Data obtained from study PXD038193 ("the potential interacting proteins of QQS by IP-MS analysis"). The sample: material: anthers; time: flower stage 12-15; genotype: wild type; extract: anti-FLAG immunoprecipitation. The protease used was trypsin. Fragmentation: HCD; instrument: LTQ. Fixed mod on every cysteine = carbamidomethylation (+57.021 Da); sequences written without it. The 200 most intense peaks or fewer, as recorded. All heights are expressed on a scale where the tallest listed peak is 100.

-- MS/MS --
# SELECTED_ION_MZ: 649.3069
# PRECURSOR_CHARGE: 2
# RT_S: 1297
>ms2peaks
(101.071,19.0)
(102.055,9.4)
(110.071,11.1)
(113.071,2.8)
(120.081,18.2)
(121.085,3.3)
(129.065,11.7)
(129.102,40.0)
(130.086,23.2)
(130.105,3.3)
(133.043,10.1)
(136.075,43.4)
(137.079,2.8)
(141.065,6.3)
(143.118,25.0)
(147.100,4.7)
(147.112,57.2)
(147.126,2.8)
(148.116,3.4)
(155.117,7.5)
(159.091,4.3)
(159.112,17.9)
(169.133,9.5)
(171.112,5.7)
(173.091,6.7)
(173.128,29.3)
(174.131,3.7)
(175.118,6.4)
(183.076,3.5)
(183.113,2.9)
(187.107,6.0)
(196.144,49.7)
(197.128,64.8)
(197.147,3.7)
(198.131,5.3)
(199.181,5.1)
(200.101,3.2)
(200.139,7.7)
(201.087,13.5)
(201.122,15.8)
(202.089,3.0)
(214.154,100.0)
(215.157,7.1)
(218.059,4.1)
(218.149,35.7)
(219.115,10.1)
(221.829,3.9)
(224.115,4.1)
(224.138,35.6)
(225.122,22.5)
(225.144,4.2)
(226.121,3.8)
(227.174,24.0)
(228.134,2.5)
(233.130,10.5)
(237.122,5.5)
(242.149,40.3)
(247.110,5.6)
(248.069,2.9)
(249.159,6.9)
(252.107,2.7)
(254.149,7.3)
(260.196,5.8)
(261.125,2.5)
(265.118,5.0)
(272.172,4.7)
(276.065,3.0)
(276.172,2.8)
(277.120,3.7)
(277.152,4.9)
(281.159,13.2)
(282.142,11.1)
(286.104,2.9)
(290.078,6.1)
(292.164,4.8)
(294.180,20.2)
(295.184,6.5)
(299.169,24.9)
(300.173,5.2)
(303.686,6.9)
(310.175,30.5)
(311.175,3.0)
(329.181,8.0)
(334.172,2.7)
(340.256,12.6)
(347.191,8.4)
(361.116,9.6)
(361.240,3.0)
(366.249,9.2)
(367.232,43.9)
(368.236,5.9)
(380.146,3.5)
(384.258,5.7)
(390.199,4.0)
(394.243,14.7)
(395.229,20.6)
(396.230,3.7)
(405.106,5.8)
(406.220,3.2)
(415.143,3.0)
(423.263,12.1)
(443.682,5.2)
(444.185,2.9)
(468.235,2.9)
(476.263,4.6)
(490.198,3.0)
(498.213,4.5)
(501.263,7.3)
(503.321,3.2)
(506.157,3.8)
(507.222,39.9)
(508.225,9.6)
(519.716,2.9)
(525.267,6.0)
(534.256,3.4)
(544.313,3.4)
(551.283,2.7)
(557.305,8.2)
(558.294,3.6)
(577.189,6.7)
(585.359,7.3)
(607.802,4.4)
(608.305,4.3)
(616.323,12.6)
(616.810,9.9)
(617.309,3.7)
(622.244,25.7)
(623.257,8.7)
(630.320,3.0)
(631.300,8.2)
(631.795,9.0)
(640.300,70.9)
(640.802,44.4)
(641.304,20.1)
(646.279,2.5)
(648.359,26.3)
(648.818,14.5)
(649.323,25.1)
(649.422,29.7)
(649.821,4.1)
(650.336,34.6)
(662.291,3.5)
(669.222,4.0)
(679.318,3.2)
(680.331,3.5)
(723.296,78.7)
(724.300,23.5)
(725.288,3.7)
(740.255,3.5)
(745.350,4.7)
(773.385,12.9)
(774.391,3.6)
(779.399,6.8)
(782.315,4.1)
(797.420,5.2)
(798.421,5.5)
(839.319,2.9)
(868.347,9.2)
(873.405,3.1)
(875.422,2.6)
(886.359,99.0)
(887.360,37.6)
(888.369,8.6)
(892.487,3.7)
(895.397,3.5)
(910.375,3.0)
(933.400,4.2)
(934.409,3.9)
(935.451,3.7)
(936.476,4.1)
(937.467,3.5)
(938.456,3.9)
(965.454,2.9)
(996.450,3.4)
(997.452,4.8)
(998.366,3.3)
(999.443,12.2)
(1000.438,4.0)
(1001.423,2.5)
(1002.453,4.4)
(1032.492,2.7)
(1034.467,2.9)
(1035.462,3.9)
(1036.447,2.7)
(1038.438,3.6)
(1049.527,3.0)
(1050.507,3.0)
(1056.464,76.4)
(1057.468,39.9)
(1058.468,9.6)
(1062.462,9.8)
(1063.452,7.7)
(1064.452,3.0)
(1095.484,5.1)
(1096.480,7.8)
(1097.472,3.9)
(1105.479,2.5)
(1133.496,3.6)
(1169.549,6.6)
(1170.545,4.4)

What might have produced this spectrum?
QLGLYTDCEAK
Confidence: 99%

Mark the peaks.
101.071: a1; 102.055: imm(E); 129.102: y1-18; 130.086: y1-17; 130.105: y1-18 isotope; 133.043: imm(C(cam)); 136.075: imm(Y); 137.079: imm(Y) isotope; 143.118: internal LG-28; 147.112: y1; 148.116: y1 isotope; 171.112: internal LG; 173.091: internal EA-28; 183.076: internal EA-18; 200.139: y2-18; 201.087: internal EA; 201.122: y2-17; 202.089: internal EA isotope; 214.154: a2; 215.157: a2 isotope; 218.149: y2; 224.138: b2-18; 225.122: b2-17; 225.144: b2-18 isotope; 237.122: internal YT-28; 242.149: b2; 248.069: internal DC-28; 249.159: internal LY-28; 265.118: internal YT; 276.065: internal DC; 277.152: internal LY; 281.159: b3-18; 282.142: b3-17; 290.078: internal CE; 299.169: b3; 300.173: b3 isotope; 329.181: y3-18; 347.191: y3; 361.116: internal CEA; 380.146: internal YTD; 394.243: b4-18; 395.229: b4-17; 396.230: b4-17 isotope; 405.106: internal DCE; 443.682: y7^2; 444.185: y7^2 isotope; 490.198: y4-17; 506.157: internal TDCE; 507.222: y4; 508.225: y4 isotope; 557.305: b5-18; 558.294: b5-17; 622.244: y5; 640.300: prec-18^2; 640.802: prec-18^2 isotope; 641.304: prec-18^2 2nd isotope; 723.296: y6; 724.300: y6 isotope; 773.385: b7-18; 774.391: b7-18 isotope; 868.347: y7-18; 886.359: y7; 887.360: y7 isotope; 888.369: y7 2nd isotope; 999.443: y8; 1000.438: y8 isotope; 1056.464: y9; 1057.468: y9 isotope; 1058.468: y9 2nd isotope; 1062.462: b9-18; 1133.496: b10-18; 1169.549: y10; 1170.545: y10 isotope

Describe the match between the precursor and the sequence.
The m/z calculates to 649.3083, so the error is -2.1 ppm.